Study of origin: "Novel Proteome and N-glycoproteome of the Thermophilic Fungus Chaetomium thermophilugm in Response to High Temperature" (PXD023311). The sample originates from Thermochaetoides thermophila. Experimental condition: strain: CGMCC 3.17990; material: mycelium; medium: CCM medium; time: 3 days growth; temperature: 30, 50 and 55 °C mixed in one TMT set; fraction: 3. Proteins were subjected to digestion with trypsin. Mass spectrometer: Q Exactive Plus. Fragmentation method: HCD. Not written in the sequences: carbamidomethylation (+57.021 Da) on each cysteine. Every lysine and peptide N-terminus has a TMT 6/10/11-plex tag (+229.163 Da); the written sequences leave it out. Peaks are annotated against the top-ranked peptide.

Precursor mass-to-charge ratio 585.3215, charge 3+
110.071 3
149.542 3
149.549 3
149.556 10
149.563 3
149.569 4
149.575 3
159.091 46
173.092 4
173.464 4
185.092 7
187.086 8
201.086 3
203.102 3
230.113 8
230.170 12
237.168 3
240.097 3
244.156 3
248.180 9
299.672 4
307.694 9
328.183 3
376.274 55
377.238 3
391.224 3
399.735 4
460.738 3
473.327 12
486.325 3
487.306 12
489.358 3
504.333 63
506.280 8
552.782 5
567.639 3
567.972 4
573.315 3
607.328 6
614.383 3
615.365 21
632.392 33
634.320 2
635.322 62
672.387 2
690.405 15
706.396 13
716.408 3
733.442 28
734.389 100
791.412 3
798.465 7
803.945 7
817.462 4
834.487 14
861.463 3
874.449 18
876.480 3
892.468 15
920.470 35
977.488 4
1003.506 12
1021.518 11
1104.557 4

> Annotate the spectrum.
imm. W = 159.091, internal-TT-H2O = 185.092, internal-TT = 203.102, internal-TQ = 230.113, cleaved tag = 230.170, y2-NH3++ = 244.156, y1 = 376.274, b1 = 377.238, y2-H2O = 486.325, y2-NH3 = 487.306, y2 = 504.333, b2 = 506.280, a3 = 607.328, y3-H2O = 614.383, y3-NH3 = 615.365, y3 = 632.392, b3 = 635.322, a4 = 706.396, y4-NH3 = 716.408, y4 = 733.442, b4 = 734.389, y5-NH3 = 817.462, y5 = 834.487, b5 = 920.470, b6-H2O = 1003.506, b6 = 1021.518, b7-H2O = 1104.557

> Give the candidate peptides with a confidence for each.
{"FEEVWTTQQK": "very strong, 99%"}

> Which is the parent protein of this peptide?
ARID domain-containing protein (CTHT_0020070, G0S385, Chaetomium thermophilum), residues 591 to 600.

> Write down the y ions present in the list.
y1, y2, y3, y4 and y5.